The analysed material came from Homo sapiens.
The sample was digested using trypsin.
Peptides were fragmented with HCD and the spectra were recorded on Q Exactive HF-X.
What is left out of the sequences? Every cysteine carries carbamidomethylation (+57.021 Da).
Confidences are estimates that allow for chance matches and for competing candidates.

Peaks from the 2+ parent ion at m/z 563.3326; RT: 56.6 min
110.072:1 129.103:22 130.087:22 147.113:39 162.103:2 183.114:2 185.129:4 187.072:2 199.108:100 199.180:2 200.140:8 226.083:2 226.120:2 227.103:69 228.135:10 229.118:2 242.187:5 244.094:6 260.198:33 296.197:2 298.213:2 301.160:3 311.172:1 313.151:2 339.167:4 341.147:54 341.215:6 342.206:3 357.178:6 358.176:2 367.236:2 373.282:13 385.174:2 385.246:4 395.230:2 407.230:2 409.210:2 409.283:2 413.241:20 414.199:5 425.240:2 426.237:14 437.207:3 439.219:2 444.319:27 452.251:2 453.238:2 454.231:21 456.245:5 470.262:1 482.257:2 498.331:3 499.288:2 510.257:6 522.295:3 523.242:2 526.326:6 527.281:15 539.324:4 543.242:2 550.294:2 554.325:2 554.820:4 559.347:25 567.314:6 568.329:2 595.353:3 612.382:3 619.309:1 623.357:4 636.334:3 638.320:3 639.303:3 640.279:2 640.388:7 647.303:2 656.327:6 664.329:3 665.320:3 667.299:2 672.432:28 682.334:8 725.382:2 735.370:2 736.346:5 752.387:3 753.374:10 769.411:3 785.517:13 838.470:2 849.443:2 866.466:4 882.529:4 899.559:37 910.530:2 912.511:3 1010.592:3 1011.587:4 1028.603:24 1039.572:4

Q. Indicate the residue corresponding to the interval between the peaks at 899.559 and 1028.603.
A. The match is glutamate (E): gap 129.044, residue mass 129.043.

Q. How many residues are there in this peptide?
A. 10 residues.

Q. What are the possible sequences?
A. PENLIDALLK
Confidence: firm
Other contenders: nothing close

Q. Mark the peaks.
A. y1 (147.113), y2 (260.198), y3 (373.282), y4 (444.319), y5 (559.347), y6 (672.432), y7 (785.517), y8 (899.559), y9 (1028.603), b2 (227.103), b3 (341.147), b4 (454.231), b5 (567.314), b7 (753.374), b8 (866.466), y1-H2O (129.103), y1-NH3 (130.087), y2-H2O (242.187), y8-NH3 (882.529), y9-H2O (1010.592), b4-NH3 (437.207), b5-NH3 (550.294), b6-H2O (664.329), b6-NH3 (665.320), b7-H2O (735.370), b8-NH3 (849.443), a2 (199.108), a3 (313.151), a4 (426.237), a5 (539.324), a7 (725.382), a8 (838.470), precursor-H2O²⁺ (554.325), precursor-NH3²⁺ (554.820), AL internal (185.129), DA internal (187.072), NL-CO internal (200.140), EN-H2O internal (226.083), NL internal (228.135), ID internal (229.118), EN internal (244.094), ALL internal (298.213), ENL-H2O internal (339.167), LID internal (342.206), ENL internal (357.178), LIDA internal (413.241), NLID internal (456.245), ENLI internal (470.262), y9-H2O+i (1011.587)

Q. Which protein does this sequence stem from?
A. Succinyl-CoA:3-ketoacid coenzyme A transferase 1, mitochondrial (OXCT1, P55809), residues 70 to 79.